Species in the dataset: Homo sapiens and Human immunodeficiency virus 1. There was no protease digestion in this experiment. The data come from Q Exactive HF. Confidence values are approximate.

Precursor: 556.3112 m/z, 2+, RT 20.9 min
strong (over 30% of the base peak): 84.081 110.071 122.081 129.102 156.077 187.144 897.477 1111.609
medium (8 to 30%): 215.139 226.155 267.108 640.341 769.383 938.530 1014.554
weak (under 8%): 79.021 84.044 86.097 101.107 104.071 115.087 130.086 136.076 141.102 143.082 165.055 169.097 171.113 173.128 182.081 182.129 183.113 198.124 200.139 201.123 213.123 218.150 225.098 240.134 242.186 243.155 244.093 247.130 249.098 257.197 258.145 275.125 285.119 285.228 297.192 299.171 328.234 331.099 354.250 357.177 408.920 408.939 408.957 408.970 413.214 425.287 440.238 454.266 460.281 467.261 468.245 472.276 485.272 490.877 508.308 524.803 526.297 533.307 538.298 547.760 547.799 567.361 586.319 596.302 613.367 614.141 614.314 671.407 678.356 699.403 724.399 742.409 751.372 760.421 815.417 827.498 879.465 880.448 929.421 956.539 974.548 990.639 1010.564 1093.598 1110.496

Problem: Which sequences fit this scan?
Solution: TIKENIKEH
Match probability: 99%
Other candidates: none

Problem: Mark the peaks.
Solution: 84.044 (imm. E-H2O), 84.081 (imm. K-NH3), 86.097 (imm. L/I), 101.107 (imm. K), 110.071 (imm. H), 156.077 (y1), 187.144 (a2), 215.139 (b2), 240.134 (int. KE-H2O), 242.186 (int. IK), 244.093 (int. EN), 258.145 (int. KE), 267.108 (y2-H2O), 285.119 (y2), 357.177 (int. ENI), 413.214 (y3), 440.238 (y7-H2O(2+)), 454.266 (b4-H2O), 472.276 (b4), 485.272 (int. IKEN), 526.297 (y4), 547.799 (p-NH3(2+)), 586.319 (b5), 640.341 (y5), 671.407 (a6), 699.403 (b6), 751.372 (y6-H2O), 769.383 (y6), 827.498 (b7), 879.465 (y7-H2O), 880.448 (y7-NH3), 897.477 (y7), 938.530 (b8-H2O), 956.539 (b8), 1010.564 (y8), 1111.609 (p)